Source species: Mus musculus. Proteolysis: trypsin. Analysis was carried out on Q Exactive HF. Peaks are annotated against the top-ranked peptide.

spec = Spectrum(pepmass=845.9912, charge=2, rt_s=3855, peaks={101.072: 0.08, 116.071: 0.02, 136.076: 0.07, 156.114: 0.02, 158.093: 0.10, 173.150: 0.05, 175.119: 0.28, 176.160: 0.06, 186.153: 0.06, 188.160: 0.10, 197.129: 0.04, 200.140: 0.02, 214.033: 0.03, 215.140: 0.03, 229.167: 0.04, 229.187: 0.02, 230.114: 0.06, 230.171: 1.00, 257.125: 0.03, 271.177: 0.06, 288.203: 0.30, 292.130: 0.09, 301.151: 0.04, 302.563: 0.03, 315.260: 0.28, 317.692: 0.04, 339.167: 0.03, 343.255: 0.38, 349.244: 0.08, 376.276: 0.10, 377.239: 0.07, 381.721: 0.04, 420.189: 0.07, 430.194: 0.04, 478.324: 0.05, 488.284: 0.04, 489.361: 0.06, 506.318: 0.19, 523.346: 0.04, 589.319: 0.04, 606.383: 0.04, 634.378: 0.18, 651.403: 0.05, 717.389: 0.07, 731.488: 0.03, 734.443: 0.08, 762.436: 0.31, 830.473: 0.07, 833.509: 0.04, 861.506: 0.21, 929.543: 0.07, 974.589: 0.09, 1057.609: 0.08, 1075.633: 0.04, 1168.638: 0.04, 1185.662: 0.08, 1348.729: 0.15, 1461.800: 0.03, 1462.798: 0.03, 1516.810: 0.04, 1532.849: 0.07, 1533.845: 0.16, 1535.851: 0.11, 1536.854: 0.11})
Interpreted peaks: y1+ (175.119) | y2+ (288.203) | y4+ (488.284) | y6+ (717.389) | y7+ (830.473) | y8+ (929.543) | y9+ (1057.609) | y10+ (1185.662) | y11+ (1348.729) | b1+ (343.255) | b2+ (506.318) | b3+ (634.378) | b4+ (762.436) | b5+ (861.506) | b6+ (974.589) | b7+ (1075.633) | y1-NH3+ (158.093) | y2-NH3+ (271.177) | y10-NH3+ (1168.638) | a1+ (315.260) | a2+ (478.324) | a3+ (606.383) | a4+ (734.443) | a5+ (833.509) | int(LT-H2O) (197.129) | int(LT) (215.140) | int(TQ) (230.114) | int(QQ) (257.125) | int(YQ) (292.130) | int(TQA) (301.151) | int(YQQ) (420.189) | int(TQAE) (430.194) | Q immonium (101.072) | Y immonium (136.076) | cleaved tag (230.171)
Sequences that fit:
* [TMT6plex]-LYQQVLTQAELR (prob. 0.99)
Calculated mass: 1689.9617 Da; Error: +3.7 ppm; Protein match: Spectrin beta chain, erythrocytic (Sptb, P15508); Neutral mass: 1689.968 Da